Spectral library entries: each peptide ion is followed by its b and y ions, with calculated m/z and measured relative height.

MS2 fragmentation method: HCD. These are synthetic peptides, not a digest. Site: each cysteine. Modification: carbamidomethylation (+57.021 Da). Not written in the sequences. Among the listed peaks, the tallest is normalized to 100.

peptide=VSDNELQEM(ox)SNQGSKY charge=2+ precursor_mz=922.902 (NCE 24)
187.108 8 b2
310.176 28 y2
397.208 22 y3
416.178 17 b4
454.230 72 y4
545.220 27 b5
582.288 21 y5
658.304 31 b6
696.331 17 y6
772.338 24 y13^2
783.363 59 y7
786.363 25 b7
829.852 61 y14^2
873.368 100 y15^2
915.405 29 b8
930.399 50 y8
1059.441 89 y9
1062.441 15 b9
1149.473 12 b10
1187.500 94 y10
1300.584 60 y11
1429.626 20 y12

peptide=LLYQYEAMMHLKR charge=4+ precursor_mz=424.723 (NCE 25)
175.119 11 y1
227.175 20 b2
277.182 13 y4^2
296.163 2 y7^3
303.214 5 y2
342.702 17 y5^2
390.239 8 b3
393.532 2 y9^3
408.223 25 y6^2
416.298 11 y3
443.741 100 y7^2
490.572 2 y11^3
508.262 32 y8^2
518.297 16 b4
553.357 17 y4
589.794 21 y9^2
653.823 4 y10^2
681.361 7 b5
684.397 12 y5
815.438 3 y6
886.475 2 y7

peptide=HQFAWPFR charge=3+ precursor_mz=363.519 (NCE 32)
175.119 39 y1
210.124 14 y3^2
266.125 35 b2
322.187 26 y2
413.193 32 b3
419.240 100 y3
484.230 27 b4
605.319 5 y4